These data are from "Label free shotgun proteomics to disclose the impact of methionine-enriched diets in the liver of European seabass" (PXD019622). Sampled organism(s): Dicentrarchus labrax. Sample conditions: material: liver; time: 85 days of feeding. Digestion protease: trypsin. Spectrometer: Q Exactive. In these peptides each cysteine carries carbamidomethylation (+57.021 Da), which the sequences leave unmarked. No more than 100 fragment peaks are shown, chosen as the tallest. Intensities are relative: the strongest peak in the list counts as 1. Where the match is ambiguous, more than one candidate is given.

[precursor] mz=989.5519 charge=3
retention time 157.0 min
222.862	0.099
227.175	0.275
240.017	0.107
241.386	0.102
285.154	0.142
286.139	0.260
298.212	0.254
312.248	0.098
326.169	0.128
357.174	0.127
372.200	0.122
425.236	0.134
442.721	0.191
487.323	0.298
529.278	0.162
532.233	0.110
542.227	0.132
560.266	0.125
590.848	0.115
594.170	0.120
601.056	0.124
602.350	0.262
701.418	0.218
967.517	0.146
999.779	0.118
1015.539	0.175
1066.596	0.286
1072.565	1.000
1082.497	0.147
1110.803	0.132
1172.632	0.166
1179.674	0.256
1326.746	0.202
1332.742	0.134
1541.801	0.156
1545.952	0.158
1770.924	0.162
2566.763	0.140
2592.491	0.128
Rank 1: LIAVNMPDLVLFVGEALVGNEAVDQLVK - 0.90
Chemical formula: C135H224N32O40S | Organism: Dicentrarchus labrax
Fragment matches: 227.175 b2, 285.154 internal AVN, 286.139 internal VGE, 298.212 b3, 326.169 internal PDL, 357.174 internal DQL, 425.236 internal PDLV, 487.323 y4, 602.350 y5, 701.418 y6, 967.517 b9, 1015.539 y9, 1066.596 b10, 1072.565 y10, 1179.674 b11, 1326.746 b12, 1541.801 y15, 1770.924 y17-NH3